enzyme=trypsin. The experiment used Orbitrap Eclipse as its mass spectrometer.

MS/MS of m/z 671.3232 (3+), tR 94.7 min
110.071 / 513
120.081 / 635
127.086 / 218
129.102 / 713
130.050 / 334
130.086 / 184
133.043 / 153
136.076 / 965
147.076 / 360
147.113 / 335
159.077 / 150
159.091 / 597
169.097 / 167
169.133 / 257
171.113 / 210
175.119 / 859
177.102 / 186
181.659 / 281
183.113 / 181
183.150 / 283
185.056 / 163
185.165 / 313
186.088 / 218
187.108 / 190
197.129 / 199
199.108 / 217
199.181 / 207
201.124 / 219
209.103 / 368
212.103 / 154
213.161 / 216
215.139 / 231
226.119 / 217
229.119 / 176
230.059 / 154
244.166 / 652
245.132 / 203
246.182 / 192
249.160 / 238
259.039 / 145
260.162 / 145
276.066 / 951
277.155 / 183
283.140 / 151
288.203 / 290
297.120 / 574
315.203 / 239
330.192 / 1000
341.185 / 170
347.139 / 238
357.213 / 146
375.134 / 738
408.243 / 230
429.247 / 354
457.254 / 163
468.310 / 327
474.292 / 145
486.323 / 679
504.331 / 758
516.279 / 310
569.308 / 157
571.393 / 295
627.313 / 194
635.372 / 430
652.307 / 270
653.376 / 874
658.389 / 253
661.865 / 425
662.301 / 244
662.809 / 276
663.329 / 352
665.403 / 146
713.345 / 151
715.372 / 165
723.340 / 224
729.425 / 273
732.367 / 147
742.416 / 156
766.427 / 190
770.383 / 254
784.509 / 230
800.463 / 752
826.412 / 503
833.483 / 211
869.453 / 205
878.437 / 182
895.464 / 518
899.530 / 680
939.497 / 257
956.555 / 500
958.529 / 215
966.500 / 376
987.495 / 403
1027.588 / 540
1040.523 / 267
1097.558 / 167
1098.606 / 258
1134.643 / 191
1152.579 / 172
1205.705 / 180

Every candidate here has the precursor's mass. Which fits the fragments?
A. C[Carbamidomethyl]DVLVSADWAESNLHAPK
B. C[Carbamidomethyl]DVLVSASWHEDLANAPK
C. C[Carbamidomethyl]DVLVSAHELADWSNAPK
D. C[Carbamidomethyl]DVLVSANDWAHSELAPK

C[Carbamidomethyl]DVLVSADWAESNLHAPK, choice A.

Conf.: confident
Assigned peaks: 147.11 is y1; 244.17 is y2; 315.20 is y3; 766.43 is y7; 895.46 is y8; 966.50 is y9; 1152.58 is y10; 713.35 is y13++; 276.07 is b2; 375.13 is b3; 129.10 is y1-H2O; 130.09 is y1-NH3; 878.44 is y8-NH3; 133.04 is a1; 347.14 is a3; 110.07 is H immonium; 159.09 is W immonium